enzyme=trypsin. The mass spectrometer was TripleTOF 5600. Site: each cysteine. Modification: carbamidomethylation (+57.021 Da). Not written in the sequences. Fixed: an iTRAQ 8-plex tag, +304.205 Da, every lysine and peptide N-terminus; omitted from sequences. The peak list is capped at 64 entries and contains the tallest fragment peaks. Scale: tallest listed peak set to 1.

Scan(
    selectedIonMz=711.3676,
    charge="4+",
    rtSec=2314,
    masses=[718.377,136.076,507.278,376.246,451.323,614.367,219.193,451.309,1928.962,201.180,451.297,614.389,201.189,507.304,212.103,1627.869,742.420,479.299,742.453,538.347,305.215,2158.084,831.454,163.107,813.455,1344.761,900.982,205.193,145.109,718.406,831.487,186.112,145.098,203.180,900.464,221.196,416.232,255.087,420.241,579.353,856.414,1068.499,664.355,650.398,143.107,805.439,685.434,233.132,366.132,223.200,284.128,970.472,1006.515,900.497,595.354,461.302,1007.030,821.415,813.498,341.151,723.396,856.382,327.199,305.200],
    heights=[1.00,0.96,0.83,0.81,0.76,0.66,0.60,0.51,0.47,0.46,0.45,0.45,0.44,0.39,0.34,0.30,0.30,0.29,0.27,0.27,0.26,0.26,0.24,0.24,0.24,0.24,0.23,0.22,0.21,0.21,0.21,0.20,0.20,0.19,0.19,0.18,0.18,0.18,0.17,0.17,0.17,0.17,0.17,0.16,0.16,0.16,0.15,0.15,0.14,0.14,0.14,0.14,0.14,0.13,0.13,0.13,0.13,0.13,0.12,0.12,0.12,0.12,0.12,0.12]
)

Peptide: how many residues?
21 residues.

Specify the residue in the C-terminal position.
Lysine [K].

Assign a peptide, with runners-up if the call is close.
1. AMPNILMLRPADGN[+0.9840]ETAGAYK	fairly confident, 90%

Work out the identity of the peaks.
451.323 → y1
614.389 → y2
742.420 → y4
1006.515 → y16++
376.246 → b1
507.278 → b2
718.377 → b4
831.454 → b5
1344.761 → b9
1627.869 → b12
900.464 → b14++
1928.962 → b15
2158.084 → b18
813.455 → b5-H2O
805.439 → b12-H2O++
479.299 → a2
136.076 → imm(Y)

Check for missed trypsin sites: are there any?
No.

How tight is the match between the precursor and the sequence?
The calculated m/z is 711.3817, so the error is -19.9 ppm.